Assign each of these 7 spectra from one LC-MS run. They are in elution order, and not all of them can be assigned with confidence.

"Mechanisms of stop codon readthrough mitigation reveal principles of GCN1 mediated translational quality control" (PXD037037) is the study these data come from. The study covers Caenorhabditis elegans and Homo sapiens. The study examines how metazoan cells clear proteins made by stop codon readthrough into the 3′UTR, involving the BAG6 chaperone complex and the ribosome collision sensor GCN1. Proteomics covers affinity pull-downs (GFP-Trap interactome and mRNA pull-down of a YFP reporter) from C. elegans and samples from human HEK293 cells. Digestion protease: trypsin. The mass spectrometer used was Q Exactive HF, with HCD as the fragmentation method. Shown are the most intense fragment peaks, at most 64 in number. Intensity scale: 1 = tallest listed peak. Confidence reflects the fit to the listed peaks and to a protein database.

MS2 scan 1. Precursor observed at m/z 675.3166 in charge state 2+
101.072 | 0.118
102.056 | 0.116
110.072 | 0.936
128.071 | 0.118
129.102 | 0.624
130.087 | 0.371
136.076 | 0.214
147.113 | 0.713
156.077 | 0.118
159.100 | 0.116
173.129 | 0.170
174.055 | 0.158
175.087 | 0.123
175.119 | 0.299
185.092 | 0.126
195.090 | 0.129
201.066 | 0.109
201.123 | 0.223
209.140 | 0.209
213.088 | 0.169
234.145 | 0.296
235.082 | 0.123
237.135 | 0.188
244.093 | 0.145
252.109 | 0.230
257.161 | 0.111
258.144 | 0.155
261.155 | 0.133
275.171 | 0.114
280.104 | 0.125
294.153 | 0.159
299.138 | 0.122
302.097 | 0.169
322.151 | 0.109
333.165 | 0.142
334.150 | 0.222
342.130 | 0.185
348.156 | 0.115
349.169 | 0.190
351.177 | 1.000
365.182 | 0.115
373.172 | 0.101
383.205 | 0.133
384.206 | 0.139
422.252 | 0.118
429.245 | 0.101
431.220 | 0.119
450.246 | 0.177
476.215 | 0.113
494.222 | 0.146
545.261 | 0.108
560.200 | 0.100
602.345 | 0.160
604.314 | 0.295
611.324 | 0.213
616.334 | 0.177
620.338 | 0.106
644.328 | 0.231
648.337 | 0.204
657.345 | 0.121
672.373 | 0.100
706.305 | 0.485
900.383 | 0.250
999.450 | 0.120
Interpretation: VNHVGHPDEW[Dioxidation]K
Chance of being right: 0.90
Modified residues: dioxidation on W10
Monoisotopic mass: 1348.6160 Da
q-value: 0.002
Precursor neutral mass: 1348.619 Da
Stretches of unproven order: V1-H3, G5-H6, P7-D8
Fragment matches: 102.056 is imm E, 110.072 is imm H, 129.102 is y1-H2O, 130.087 is y1-NH3, 147.113 is y1, 333.165 is b3-H2O, 334.150 is b3-NH3, 342.130 is internal PDE, 348.156 is y2-NH3, 351.177 is b3, 365.182 is y2, 422.252 is a4, 450.246 is b4, 476.215 is y3-H2O, 494.222 is y3, 560.200 is internal PDEW[Dioxidation], 616.334 is a6, 644.328 is b6, 706.305 is y5, 900.383 is y7, 999.450 is y8

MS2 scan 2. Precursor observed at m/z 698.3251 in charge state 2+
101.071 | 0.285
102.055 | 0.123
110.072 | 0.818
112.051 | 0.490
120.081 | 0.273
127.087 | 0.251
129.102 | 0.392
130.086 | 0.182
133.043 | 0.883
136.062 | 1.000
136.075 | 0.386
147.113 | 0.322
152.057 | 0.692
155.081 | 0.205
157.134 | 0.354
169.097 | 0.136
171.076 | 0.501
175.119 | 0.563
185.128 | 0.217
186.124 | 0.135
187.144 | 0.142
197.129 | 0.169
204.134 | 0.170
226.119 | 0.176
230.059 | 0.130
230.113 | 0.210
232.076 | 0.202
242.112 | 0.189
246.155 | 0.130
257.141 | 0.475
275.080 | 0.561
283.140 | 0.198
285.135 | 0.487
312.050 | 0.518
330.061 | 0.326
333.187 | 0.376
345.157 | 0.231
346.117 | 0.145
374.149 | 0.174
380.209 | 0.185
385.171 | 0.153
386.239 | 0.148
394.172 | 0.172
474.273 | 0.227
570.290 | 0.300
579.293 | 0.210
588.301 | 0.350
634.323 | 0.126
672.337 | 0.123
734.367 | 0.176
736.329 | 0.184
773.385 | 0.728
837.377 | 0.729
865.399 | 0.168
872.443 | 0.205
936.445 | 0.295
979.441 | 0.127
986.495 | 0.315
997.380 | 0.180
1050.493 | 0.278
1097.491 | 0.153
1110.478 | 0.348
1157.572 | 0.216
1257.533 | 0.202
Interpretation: LAC[Carbamidomethyl]NVTM[Oxidation]DEVAR selected as M+1
Chance of being right: 0.99
Modified residues: carbamidomethylation on C3 and oxidation on M7
Monoisotopic mass: 1393.6330 Da
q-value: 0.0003
Precursor neutral mass: 1394.636 Da (M+1 peak)
Stretches of unproven order: L1-A2, M7-D8, E9-V10
Fragment matches: 102.055 is imm E, 133.043 is imm C(cam), 157.134 is a2, 175.119 is y1, 185.128 is b2, 246.155 is y2, 345.157 is b3, 474.273 is y4, 736.329 is y6, 837.377 is y7, 872.443 is y8-CH4SO, 936.445 is y8, 986.495 is y9-CH4SO, 1050.493 is y9

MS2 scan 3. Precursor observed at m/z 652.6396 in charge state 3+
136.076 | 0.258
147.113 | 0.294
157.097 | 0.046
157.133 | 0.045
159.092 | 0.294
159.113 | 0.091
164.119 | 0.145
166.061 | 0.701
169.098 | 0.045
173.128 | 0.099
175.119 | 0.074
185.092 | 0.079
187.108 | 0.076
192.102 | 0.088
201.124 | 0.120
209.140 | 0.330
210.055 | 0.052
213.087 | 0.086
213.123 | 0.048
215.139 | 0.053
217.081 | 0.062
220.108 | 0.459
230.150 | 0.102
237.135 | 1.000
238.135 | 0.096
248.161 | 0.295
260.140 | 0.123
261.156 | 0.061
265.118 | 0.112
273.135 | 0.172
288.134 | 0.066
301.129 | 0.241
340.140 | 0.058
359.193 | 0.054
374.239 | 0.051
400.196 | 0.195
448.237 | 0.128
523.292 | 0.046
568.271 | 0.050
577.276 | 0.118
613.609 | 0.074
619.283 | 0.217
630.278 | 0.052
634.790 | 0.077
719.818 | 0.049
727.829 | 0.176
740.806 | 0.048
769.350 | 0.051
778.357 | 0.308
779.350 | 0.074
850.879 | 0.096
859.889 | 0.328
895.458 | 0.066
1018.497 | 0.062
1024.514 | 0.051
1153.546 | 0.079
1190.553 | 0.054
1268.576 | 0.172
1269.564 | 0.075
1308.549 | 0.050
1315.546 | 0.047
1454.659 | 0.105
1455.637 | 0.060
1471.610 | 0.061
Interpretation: VHYTWDEESREFQTK selected as M+1
Chance of being right: 0.99
Modified residues: none
Monoisotopic mass: 1953.8857 Da
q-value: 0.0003
Precursor neutral mass: 1954.897 Da (M+1 peak)
Stretches of unproven order: S9-E11, F12-Q13
Fragment matches: 136.076 is imm Y, 147.113 is y1, 159.092 is imm W, 209.140 is a2, 217.081 is internal ES, 230.150 is y2-H2O, 237.135 is b2, 248.161 is y2, 260.140 is internal TW-CO, 265.118 is internal YT, 273.135 is internal HY-CO, 288.134 is internal TW, 301.129 is internal HY, 359.193 is y3-NH3, 400.196 is b3, 448.237 is y7(2+), 523.292 is y4, 568.271 is y9-H2O(2+), 577.276 is y9(2+), 619.283 is y14(3+), 634.790 is y10(2+), 727.829 is y11(2+), 769.350 is y12-H2O(2+), 778.357 is y12(2+), 850.879 is y13-H2O(2+), 859.889 is y13(2+), 895.458 is y7, 1024.514 is y8, 1153.546 is y9, 1268.576 is y10, 1454.659 is y11

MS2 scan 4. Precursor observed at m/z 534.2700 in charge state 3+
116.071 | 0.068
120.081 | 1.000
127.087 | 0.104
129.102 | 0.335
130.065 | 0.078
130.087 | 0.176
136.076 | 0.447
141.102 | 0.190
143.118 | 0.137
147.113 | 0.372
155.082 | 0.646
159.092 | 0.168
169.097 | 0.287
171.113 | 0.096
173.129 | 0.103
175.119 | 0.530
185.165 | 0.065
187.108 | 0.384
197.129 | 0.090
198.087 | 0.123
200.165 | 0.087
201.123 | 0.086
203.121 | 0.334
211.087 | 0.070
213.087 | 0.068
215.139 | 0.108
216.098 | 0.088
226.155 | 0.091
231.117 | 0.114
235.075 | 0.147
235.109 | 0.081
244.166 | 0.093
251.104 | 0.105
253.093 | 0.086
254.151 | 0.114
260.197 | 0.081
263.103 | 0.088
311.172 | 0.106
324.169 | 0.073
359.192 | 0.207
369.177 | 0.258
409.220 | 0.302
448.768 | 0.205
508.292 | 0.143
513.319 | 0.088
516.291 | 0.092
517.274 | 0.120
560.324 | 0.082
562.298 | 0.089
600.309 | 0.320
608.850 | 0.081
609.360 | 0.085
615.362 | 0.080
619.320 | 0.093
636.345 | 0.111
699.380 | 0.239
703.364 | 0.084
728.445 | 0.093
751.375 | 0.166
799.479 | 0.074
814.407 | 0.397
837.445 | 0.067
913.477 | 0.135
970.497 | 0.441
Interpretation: STK[Carboxymethyl]INTFDQVAYR
Chance of being right: 0.65
Other possibilities: another sequence or form [0.35]
Precursor neutral mass: 1599.788 Da
Fragment matches: 120.081 is imm F, 136.076 is imm Y, 175.119 is y1, 409.220 is y3, 508.292 is y4, 619.320 is y5-NH3, 636.345 is y5, 703.364 is b6, 751.375 is y6

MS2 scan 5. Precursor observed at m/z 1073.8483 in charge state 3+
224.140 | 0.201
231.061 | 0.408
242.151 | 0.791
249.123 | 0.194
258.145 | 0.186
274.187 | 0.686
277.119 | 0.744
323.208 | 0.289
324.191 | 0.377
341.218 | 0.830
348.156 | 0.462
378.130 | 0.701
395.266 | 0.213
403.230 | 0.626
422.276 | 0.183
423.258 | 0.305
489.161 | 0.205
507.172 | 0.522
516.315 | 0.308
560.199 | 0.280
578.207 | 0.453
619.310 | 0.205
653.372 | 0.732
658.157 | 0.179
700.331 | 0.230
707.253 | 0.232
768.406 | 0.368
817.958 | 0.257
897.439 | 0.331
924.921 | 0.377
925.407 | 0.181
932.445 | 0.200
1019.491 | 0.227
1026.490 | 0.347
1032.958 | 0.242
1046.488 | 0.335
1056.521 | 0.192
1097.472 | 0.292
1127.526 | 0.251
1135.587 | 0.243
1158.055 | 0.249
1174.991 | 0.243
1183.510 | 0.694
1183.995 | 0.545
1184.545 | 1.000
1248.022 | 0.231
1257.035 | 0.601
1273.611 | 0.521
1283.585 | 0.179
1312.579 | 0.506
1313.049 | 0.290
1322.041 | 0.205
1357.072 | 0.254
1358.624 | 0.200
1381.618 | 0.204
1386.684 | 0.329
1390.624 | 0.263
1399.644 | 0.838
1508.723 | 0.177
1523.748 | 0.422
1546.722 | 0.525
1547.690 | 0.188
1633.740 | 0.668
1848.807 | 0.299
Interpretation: QLVVMGEM[Oxidation]NYGENTIHININGQQSQEQK selected as M+1
Chance of being right: 0.55
Other possibilities: QLVVM[Oxidation]GEMNYGENTIHININGQQSQEQK selected as M+1 [0.35]
Precursor neutral mass: 3218.523 Da (M+1 peak)
Fragment matches for the first candidate: 224.140 is b2-H2O, 242.151 is b2, 258.145 is y2-NH3, 323.208 is b3-H2O, 324.191 is b3-NH3, 341.218 is b3, 422.276 is b4-H2O, 423.258 is b4-NH3, 619.310 is y5, 932.445 is y8, 1019.491 is y18(2+), 1046.488 is y9, 1158.055 is y20(2+), 1273.611 is y11, 1381.618 is y24-NH3(2+), 1386.684 is y12, 1399.644 is b25-NH3(2+), 1523.748 is y13

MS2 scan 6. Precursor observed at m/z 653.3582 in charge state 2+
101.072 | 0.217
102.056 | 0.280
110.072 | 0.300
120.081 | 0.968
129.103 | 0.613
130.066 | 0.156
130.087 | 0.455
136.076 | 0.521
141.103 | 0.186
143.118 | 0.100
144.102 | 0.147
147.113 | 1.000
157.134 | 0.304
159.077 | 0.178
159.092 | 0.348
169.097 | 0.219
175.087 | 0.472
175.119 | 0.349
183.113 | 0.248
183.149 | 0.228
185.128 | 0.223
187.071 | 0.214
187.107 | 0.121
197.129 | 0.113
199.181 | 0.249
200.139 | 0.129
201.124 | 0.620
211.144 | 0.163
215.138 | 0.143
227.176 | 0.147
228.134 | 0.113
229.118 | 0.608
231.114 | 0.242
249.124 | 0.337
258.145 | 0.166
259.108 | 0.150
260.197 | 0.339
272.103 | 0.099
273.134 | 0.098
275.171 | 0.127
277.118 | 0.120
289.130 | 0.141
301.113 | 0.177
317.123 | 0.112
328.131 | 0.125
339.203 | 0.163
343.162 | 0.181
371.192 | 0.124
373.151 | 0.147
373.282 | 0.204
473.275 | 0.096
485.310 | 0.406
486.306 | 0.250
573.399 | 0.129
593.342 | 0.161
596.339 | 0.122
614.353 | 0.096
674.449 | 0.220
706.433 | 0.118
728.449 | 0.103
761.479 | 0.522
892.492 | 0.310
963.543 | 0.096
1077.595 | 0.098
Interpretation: LDNW[Oxidation]STSLLLK
Chance of being right: 0.90
Modified residues: oxidation on W4
Monoisotopic mass: 1304.6976 Da
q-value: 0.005
Precursor neutral mass: 1304.702 Da
Stretches of unproven order: L1-D2, S7-L8
Fragment matches: 129.103 is y1-H2O, 130.087 is y1-NH3, 147.113 is y1, 159.092 is imm W, 201.124 is a2, 229.118 is b2, 260.197 is y2, 343.162 is b3, 373.282 is y3, 473.275 is y8-H2O(2+), 573.399 is y5, 674.449 is y6, 761.479 is y7, 963.543 is y8, 1077.595 is y9

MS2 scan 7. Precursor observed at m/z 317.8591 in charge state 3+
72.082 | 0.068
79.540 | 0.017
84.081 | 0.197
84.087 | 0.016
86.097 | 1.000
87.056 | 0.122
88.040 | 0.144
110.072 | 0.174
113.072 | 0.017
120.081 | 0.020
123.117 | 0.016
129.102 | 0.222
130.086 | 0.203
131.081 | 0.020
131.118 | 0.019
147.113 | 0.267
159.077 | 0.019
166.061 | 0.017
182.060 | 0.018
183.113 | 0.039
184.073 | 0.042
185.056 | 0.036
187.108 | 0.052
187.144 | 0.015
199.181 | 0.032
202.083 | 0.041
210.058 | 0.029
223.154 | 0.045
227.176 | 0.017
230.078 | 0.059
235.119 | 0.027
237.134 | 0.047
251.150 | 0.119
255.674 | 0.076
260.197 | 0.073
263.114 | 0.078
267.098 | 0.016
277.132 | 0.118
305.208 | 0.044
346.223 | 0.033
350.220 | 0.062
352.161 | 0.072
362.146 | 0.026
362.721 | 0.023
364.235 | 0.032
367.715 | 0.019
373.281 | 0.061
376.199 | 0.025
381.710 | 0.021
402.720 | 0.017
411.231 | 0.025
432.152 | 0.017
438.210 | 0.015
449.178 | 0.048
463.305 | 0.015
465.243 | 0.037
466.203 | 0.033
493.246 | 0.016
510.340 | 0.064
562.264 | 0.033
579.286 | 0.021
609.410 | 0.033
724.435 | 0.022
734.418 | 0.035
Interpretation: LNDVHLIK
Chance of being right: 0.99
Modified residues: none
Monoisotopic mass: 950.5549 Da
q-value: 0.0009
Precursor neutral mass: 950.555 Da
Stretches of unproven order: L1-N2
Fragment matches: 72.082 is imm V, 84.081 is imm K-NH3, 86.097 is imm L/I, 87.056 is imm N, 88.040 is imm D, 110.072 is imm H, 129.102 is y1-H2O, 130.086 is y1-NH3, 147.113 is y1, 187.144 is y3(2+), 199.181 is internal LI-CO, 202.083 is internal ND-CO, 223.154 is internal HL-CO, 227.176 is internal LI, 230.078 is internal ND, 237.134 is internal VH, 251.150 is internal HL, 255.674 is y4(2+), 260.197 is y2, 305.208 is y5(2+), 350.220 is internal VHL, 352.161 is internal DVH, 362.721 is y6(2+), 364.235 is internal HLI, 373.281 is y3, 411.231 is y7-NH3(2+), 463.305 is internal VHLI, 465.243 is internal DVHL, 466.203 is internal NDVH, 510.340 is y4, 562.264 is b5-NH3, 579.286 is b5, 609.410 is y5, 724.435 is y6